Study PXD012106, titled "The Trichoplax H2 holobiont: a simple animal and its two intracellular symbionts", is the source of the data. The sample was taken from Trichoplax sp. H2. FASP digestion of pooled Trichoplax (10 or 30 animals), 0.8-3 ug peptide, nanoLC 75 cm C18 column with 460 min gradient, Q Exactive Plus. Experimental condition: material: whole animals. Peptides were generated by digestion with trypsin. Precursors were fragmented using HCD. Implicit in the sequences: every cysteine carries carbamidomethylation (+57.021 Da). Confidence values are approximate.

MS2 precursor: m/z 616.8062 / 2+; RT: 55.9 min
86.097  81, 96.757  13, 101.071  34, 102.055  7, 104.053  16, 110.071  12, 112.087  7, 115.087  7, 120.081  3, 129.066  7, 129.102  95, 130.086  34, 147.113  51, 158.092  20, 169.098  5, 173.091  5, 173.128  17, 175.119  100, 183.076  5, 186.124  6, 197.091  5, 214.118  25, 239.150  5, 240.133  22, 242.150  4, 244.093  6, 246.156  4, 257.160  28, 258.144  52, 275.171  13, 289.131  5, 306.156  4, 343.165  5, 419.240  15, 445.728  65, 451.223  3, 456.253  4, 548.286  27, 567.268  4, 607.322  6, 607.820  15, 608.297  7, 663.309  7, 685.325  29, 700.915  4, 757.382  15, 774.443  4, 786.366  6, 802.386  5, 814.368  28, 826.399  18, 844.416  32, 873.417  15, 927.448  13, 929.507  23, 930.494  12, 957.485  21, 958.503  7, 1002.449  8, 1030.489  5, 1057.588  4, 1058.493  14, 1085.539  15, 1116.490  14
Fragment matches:
* 175.119 = y1+ +R
* 306.156 = y2+ +M
* 419.240 = y3+ +L
* 548.286 = y4+ +E
* 663.309 = y5+ +D
* 445.728 = y7++ +AR
* 567.268 = y9++ +NE
* 214.118 = b2+ +VN
* 343.165 = b3+ +E
* 685.325 = b6+ +ARD
* 814.368 = b7+ +E
* 927.448 = b8+ +L
* 1058.493 = b9+ +M
* 158.092 = y1-NH3+
* 289.131 = y2-NH3+
* 802.386 = y6-NH3+
* 873.417 = y7-NH3+
* 1002.449 = y8-NH3+
* 1116.490 = y9-NH3+
* 197.091 = b2-NH3+
* 186.124 = a2+
* 608.297 = precursor-NH3++
* 244.093 = int NE
* 86.097 = imm. L/I
* 102.055 = imm. E
* 104.053 = imm. M
* 112.087 = imm. R-NH3
Suggested sequence: VNEARDELMR
Probability correct: 0.99
Runners-up: none
Mods: none; Precursor error: -0.1 ppm; Share of listed intensity explained: 47%; Bonds covered: 8 of 9; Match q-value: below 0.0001; Measured neutral mass: 1231.598 Da